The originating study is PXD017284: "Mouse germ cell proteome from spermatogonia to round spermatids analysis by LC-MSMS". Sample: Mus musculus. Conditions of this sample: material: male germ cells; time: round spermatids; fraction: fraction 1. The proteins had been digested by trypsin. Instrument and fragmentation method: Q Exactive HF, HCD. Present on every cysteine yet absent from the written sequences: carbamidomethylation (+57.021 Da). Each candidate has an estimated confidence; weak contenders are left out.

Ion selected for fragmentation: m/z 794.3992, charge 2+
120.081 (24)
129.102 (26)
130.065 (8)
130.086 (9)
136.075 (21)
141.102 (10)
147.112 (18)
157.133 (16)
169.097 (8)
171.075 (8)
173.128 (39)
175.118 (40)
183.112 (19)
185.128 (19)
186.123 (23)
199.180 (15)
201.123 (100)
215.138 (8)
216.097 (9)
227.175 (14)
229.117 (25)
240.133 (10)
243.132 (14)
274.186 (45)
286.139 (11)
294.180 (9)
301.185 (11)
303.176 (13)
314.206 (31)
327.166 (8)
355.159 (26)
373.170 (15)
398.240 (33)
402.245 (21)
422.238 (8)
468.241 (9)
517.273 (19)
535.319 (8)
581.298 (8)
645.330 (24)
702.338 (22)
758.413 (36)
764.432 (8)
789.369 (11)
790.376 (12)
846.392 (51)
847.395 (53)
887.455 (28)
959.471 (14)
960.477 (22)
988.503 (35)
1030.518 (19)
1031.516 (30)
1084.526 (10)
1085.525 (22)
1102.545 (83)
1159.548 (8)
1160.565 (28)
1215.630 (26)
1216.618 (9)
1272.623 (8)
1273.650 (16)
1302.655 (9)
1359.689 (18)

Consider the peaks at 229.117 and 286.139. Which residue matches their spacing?
The match is glycine (G): gap 57.022, residue mass 57.021.

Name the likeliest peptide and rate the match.
N(deam)LGSINTELQDVQR
Reliability: 98%

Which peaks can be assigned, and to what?
175.118 -> y1 +R, 303.176 -> y2 +Q, 402.245 -> y3 +V, 517.273 -> y4 +D, 645.330 -> y5 +Q, 758.413 -> y6 +L, 887.455 -> y7 +E, 988.503 -> y8 +T, 1102.545 -> y9 +N, 1215.630 -> y10 +I, 1302.655 -> y11 +S, 1359.689 -> y12 +G, 229.117 -> b2 +N(deam)L, 286.139 -> b3 +G, 373.170 -> b4 +S, 1084.526 -> y9-18, 1085.525 -> y9-17, 355.159 -> b4-18, 468.241 -> b5-18, 201.123 -> a2, 215.138 -> int(EL-28), 216.097 -> int(NT), 243.132 -> int(EL)